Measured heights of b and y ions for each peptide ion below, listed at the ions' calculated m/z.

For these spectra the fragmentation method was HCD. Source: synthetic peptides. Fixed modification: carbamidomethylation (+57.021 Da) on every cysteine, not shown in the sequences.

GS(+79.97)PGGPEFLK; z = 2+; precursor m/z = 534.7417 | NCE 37
- 147.113:759 "y1"
- 260.197:250 "y2"
- 407.265:170 "y3"
- 422.732:200 "y8++"
- 633.361:140 "y5"
- 690.382:230 "y6"
- 747.404:999 "y7"
- 844.456:90 "y8"

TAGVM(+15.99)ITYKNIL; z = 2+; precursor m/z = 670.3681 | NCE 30
- 132.102:180 "y1"
- 173.092:719 "b2"
- 230.114:999 "b3"
- 245.186:180 "y2"
- 329.182:390 "b4"
- 359.229:60 "y3"
- 476.217:200 "b5"
- 487.324:350 "y4"
- 506.281:120 "y8++"
- 548.279:360 "b10++"
- 589.301:200 "b6"
- 604.821:160 "b11++"
- 650.387:210 "y5"
- 690.349:110 "b7"
- 751.435:390 "y6"
- 853.412:180 "b8"
- 864.519:250 "y7"
- 981.507:150 "b9"
- 1011.554:440 "y8"
- 1095.550:400 "b10"
- 1167.644:110 "y10"

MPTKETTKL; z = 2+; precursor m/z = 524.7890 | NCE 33
- 132.102:60 "y1"
- 229.101:70 "b2"
- 260.197:150 "y2"
- 330.148:90 "b3"
- 360.219:20 "y6++"
- 361.245:30 "y3"
- 410.742:60 "y7++"
- 458.243:40 "b4"
- 459.269:999 "y8++"
- 462.292:90 "y4"
- 587.286:50 "b5"
- 591.335:100 "y5"
- 688.333:30 "b6"
- 719.430:210 "y6"
- 789.381:100 "b7"
- 820.477:410 "y7"
- 917.530:659 "y8"

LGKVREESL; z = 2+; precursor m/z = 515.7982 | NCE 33
- 132.102:170 "y1"
- 171.113:80 "b2"
- 219.134:200 "y2"
- 299.208:50 "b3"
- 342.214:20 "b6++"
- 398.276:90 "b4"
- 406.735:160 "b7++"
- 430.745:390 "y7++"
- 450.251:300 "b8++"
- 459.256:999 "y8++"
- 554.377:50 "b5"
- 633.320:290 "y5"
- 683.420:40 "b6"
- 732.389:749 "y6"
- 812.462:210 "b7"
- 860.484:250 "y7"
- 899.495:180 "b8"
- 917.505:889 "y8"